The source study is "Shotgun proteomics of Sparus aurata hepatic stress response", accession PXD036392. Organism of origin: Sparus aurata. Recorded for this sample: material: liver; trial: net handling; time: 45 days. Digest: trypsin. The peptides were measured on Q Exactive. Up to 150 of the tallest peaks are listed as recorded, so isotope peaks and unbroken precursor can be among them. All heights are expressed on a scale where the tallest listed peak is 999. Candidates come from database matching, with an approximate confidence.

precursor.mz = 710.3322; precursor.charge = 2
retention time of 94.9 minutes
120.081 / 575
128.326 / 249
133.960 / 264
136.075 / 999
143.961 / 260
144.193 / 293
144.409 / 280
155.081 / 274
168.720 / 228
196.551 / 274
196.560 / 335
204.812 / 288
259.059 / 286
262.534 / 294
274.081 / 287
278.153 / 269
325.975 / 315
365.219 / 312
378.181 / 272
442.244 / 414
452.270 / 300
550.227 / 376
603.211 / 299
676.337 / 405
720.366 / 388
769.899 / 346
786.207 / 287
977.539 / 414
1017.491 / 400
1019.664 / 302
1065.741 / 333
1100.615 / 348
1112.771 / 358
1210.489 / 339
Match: [Gln->pyro-Glu]-QQYPGLSIGDC[Carbamidomethyl]AK, 0.90
Modified residues: cyclisation to pyroglutamate on the N-terminus and carbamidomethylation on C11; Elemental formula: C61H94N16O21S; Monoisotopic mass: 1418.6500 Da; Intensity explained: 18%; Source protein: High mobility group protein B2 (hmgb2b, A0A671UKL0); Protein's organism: Sparus aurata; Neutral mass: 1418.650 Da
Peak assignments:
m/z 136.075: imm. Y
m/z 378.181: y3
m/z 550.227: y5
m/z 1017.491: y10